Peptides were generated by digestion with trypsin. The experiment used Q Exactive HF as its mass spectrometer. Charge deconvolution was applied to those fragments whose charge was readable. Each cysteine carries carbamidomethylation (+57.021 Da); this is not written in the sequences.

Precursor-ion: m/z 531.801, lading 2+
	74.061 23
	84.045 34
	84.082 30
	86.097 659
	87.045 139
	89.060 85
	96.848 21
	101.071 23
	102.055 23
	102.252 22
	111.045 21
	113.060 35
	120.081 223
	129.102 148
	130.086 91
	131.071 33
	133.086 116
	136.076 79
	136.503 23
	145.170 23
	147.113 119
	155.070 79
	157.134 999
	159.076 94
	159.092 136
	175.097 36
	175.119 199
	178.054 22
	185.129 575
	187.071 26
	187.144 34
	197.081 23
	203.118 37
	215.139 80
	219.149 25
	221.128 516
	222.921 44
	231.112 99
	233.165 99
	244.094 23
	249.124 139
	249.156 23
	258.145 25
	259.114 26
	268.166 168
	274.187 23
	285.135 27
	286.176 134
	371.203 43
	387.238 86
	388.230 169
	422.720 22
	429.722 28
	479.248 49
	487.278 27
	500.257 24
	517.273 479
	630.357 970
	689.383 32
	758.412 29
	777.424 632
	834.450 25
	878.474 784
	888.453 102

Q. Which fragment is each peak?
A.
  74.061 T immonium
  84.045 E-H2O immonium
  86.097 L/I immonium
  102.055 E immonium
  120.081 F immonium
  157.134 a2
  175.119 y1
  185.129 b2
  187.144 internal-LT-CO
  215.139 internal-LT
  221.128 internal-TF-CO
  231.112 internal-TF-H2O
  244.094 internal-EN
  249.124 internal-TF
  268.166 b3-H2O
  274.187 y2
  286.176 b3
  371.203 y3-NH3
  388.230 y3
  487.278 y8-H2O²⁺
  517.273 y4
  630.357 y5
  777.424 y6
  878.474 y7

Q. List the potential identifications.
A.
- ALTFLENVR, almost certain

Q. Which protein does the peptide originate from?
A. Large ribosomal subunit protein uL22 (VDGE_04609, A0A444S6A3), residues 87 to 95 (shared; other genes: 1).

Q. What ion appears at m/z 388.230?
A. At m/z 388.230 the ion is y3, which denotes the last 3 residues (NVR), charge 1+.